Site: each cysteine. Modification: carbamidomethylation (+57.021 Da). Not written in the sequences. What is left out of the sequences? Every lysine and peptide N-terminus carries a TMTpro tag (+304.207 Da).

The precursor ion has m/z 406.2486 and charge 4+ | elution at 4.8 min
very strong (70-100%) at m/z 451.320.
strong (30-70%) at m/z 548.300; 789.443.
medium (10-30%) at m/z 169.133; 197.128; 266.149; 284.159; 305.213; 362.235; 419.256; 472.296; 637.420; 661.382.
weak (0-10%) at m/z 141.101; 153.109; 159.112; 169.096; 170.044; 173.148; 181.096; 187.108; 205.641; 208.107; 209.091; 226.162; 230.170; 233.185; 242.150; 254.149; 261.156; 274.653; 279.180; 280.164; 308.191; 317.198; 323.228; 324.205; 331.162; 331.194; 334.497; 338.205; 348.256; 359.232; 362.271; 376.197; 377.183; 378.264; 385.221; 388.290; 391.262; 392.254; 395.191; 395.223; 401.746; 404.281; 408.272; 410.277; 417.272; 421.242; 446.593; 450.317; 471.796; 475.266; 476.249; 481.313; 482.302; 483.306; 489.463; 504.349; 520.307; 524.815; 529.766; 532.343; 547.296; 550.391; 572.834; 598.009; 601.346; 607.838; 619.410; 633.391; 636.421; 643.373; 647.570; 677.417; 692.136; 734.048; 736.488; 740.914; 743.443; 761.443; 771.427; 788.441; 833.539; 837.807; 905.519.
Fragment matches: 159.112 VS-CO internal | 169.096 VS-H2O internal | 169.133 PV-CO internal | 187.108 VS internal | 197.128 PV internal | 226.162 y1^2 | 242.150 IQ internal | 266.149 PVS-H2O internal | 284.159 PVS internal | 305.213 tag ion | 362.235 b1 | 391.262 a2 | 401.746 precursor-H2O^4 | 408.272 y5-H2O^2 | 417.272 y5^2 | 419.256 b2 | 451.320 y1 | 472.296 y6-H2O^2 | 520.307 a3 | 548.300 b3 | 550.391 y2 | 619.410 y3-H2O | 633.391 a4 | 637.420 y3 | 643.373 b4-H2O | 661.382 b4 | 736.488 y4 | 761.443 a5 | 771.427 b5-H2O | 789.443 b5 | 833.539 y5
Potential peptides: {"GGEIQPVSVK": "99%"}
Modified residues: only the fixed ones
Molecular formula: C60[13C]14H126N14[15N]4O21
Calculated monoisotopic mass: 1620.9696 Da
Bonds covered: 9 of 9
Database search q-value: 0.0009
Species: Homo sapiens
Order not shown by the fragments: none

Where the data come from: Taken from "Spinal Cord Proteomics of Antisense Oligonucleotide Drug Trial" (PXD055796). The sample originates from Homo sapiens. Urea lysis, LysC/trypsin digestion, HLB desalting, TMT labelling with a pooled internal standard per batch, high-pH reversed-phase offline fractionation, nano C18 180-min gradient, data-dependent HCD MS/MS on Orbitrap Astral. The sample: run type: fraction series; material: spinal cord tissue; extract: high-pH reversed-phase peptide fraction; fraction: 86. The digestion used trypsin. Instrument and fragmentation method: Orbitrap Astral, HCD.